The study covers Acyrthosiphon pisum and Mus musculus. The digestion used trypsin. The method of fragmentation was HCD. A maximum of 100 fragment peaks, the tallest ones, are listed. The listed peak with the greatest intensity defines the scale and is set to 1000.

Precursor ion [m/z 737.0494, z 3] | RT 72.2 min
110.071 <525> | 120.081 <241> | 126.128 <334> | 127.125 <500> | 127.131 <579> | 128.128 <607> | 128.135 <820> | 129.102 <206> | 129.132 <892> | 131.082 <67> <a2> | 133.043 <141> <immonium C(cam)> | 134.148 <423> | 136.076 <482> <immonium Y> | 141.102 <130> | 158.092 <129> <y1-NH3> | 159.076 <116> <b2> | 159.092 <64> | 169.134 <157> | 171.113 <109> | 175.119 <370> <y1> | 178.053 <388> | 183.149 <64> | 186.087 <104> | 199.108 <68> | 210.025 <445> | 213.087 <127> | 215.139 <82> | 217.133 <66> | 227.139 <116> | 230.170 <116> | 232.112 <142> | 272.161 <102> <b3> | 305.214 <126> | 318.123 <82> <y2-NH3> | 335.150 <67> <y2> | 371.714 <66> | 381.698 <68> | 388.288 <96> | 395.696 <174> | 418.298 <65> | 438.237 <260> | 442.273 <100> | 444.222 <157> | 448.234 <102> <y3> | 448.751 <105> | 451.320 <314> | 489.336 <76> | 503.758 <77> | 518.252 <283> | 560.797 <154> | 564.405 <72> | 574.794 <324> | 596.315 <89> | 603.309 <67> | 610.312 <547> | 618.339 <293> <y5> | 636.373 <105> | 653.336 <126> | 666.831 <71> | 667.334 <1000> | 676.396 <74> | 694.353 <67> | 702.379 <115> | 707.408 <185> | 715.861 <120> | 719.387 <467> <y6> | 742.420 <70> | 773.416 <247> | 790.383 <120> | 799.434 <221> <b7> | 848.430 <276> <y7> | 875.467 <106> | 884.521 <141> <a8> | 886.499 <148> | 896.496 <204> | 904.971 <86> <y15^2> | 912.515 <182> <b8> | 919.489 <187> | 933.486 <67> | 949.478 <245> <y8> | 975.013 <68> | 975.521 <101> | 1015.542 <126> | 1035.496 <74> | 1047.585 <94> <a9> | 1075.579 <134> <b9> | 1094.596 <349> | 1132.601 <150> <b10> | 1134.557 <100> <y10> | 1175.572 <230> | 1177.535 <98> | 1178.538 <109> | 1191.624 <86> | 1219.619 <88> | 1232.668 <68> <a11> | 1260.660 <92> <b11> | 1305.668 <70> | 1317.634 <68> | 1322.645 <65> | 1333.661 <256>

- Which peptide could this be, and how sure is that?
  TGLEIREIYGQTETGLIC(+57.02)R - 0.99